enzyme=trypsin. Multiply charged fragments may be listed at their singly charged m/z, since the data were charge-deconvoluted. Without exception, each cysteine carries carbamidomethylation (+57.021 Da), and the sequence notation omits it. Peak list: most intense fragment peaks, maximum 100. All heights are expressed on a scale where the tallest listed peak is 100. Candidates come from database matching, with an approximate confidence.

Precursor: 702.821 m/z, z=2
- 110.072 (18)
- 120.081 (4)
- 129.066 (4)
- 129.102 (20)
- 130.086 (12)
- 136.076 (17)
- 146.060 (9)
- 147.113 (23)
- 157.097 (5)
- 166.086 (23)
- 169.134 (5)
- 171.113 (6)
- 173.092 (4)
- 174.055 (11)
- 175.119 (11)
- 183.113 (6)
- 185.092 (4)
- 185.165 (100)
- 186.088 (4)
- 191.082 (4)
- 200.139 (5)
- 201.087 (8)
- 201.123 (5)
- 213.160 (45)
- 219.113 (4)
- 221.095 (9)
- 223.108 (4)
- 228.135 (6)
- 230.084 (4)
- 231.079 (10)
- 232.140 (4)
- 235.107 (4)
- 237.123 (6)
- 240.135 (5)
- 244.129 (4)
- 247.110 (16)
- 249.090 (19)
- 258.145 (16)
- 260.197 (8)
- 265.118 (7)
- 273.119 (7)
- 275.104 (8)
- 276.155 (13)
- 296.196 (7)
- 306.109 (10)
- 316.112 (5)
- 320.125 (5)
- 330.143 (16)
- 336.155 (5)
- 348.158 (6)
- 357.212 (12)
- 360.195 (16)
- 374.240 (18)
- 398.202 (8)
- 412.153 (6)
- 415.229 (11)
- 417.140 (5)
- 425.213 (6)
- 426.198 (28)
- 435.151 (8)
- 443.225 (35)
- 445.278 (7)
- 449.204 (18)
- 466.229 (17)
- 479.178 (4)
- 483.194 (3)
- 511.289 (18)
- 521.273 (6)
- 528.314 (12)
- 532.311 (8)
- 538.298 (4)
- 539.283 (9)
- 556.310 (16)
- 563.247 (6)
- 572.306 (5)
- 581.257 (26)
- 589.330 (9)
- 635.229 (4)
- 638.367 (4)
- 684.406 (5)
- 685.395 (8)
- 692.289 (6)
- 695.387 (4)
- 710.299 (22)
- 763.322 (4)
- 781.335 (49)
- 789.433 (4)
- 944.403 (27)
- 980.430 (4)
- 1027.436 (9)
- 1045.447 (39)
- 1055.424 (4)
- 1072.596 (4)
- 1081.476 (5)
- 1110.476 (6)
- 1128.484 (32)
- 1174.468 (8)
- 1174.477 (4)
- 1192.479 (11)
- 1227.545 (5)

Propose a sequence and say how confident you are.
IVM[+15.9949]TYAEDW[+3.9949]EK
Match probability: 90%

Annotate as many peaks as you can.
a(2) 185.165; y(6) 781.335; b(2) 213.160; y(8) 1045.447; y(9)-CH4SO 1128.484; y(7) 944.403; y(4) 581.257; y(1) 147.113; y(5) 710.299; y(1)-H2O 129.102; internal-M[+15.9949]T 249.090; y(3)-NH3 449.204; y(3) 466.229; imm Y 136.076; y(2)-H2O 258.145; b(3) 360.195; internal-VM[+15.9949] 247.110; y(2) 276.155; y(1)-NH3 130.086; y(9) 1192.479; internal-DW[+3.9949] 306.109; internal-M[+15.9949]T-H2O 231.079; y(8)-H2O 1027.436; internal-M[+15.9949]T-CO 221.095; y(9)-H2O 1174.468; internal-AE 201.087; internal-EDW[+3.9949] 435.151; b(3)-CH4SO 296.196; internal-TY 265.118; internal-VM[+15.9949]T 348.158; y(5)-H2O 692.289; y(4)-H2O 563.247; internal-TY-CO 237.123; internal-M[+15.9949]TY 412.153; internal-EDW[+3.9949]-H2O 417.140; y(10)-CH4SO 1227.545; internal-TYA 336.155; internal-AED 316.112; internal-W[+3.9949]E 320.125; y(6)-H2O 763.322; internal-YA 235.107; internal-YAED 479.178; internal-AE-CO 173.092

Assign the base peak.
m/z 185.165, ion a(2), the first 2 residues (IV), charge 1+, minus CO.